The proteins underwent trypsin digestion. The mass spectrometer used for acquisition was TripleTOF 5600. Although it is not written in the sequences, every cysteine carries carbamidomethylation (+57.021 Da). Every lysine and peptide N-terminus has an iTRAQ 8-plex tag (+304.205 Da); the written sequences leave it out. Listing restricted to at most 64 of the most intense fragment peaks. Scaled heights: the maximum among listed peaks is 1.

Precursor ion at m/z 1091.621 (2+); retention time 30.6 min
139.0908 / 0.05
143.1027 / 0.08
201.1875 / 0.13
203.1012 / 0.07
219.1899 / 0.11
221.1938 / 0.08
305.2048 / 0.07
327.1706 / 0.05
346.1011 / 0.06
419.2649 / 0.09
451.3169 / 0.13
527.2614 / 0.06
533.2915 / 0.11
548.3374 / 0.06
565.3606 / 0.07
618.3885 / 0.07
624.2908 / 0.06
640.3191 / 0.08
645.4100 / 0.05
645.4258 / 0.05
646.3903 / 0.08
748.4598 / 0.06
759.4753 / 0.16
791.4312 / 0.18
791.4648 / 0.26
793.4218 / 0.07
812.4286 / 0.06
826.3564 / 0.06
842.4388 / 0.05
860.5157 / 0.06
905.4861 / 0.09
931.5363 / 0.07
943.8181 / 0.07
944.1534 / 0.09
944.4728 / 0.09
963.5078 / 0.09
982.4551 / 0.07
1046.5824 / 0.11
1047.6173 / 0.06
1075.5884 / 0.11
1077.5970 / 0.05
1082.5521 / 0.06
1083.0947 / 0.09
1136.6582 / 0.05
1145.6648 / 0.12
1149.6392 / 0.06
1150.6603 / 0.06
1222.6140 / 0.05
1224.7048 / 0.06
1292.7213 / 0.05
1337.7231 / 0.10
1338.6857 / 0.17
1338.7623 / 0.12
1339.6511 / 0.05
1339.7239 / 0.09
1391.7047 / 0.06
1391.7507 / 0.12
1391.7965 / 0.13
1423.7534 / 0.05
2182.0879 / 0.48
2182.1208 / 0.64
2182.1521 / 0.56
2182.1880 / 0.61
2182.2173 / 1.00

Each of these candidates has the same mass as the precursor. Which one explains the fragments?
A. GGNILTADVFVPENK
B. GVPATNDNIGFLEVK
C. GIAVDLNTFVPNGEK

A, GGNILTADVFVPENK.

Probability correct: 0.99
Fragment annotation: y4 = 791.4648; b5 = 759.4753; y1 = 451.3169; b11 = 1391.7965; b9 = 1145.6648; b3 = 533.2915; b8 = 1046.5824; precursor-NH3^2 = 1083.0947; b4 = 646.3903; y2 = 565.3606; a4 = 618.3885; b7 = 931.5363; b6 = 860.5157; y2-NH3 = 548.3374; y7 = 1136.6582; b10 = 1292.7213; y10 = 1423.7534